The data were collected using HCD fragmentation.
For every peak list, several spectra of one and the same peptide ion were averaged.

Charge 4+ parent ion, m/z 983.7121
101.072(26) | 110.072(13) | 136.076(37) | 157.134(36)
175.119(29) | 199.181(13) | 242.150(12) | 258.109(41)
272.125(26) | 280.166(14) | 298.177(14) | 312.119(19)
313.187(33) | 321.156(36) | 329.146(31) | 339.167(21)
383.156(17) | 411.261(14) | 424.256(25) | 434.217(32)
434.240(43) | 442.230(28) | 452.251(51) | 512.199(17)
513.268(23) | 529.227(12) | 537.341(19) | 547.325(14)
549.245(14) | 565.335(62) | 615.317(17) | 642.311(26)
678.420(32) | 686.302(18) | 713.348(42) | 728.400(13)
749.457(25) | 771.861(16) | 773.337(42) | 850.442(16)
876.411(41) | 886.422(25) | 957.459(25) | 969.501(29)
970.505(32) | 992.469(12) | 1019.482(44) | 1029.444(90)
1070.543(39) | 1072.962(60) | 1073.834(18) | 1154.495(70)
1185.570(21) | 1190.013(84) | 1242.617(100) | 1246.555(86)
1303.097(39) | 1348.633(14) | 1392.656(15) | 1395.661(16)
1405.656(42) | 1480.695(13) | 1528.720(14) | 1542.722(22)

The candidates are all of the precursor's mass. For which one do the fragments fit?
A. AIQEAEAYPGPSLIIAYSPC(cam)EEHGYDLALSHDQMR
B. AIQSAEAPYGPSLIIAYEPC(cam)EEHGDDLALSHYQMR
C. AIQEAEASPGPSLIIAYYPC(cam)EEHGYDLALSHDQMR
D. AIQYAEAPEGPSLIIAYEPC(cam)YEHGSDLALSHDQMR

Chosen: A (AIQEAEAYPGPSLIIAYSPC(cam)EEHGYDLALSHDQMR). Matched b and y ions per candidate: 28 for A, 9 for B, 20 for C and 15 for D.

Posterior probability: 99%
Labelled peaks: y(1) (175.119) | y(3) (434.217) | y(4) (549.245) | y(5) (686.302) | y(6) (773.337) | y(7) (886.422) | y(8) (957.459) | y(9) (1070.543) | y(10) (1185.570) | y(11) (1348.633) | y(12) (1405.656) | y(13) (1542.722) | y(13) 2+ (771.861) | y(17) 2+ (1029.444) | y(18) 2+ (1072.962) | y(19) 2+ (1154.495) | y(20) 2+ (1190.013) | y(21) 2+ (1246.555) | y(22) 2+ (1303.097) | y(27) 2+ (1528.720) | y(27) 3+ (1019.482) | y(28) 3+ (1073.834) | b(3) (313.187) | b(4) (442.230) | b(5) (513.268) | b(6) (642.311) | b(7) (713.348) | b(8) (876.411) | a(2) (157.134) | int IQ (242.150) | int QE (258.109) | int AEA (272.125) | int PSL-H2O (280.166) | int PSL (298.177) | int QEA (329.146) | int PGPS (339.167) | int PSLI (411.261) | int PGPSL (452.251) | int HDQM (512.199) | int PGPSLI (565.335) | imm(Q) (101.072) | imm(H) (110.072) | imm(Y) (136.076)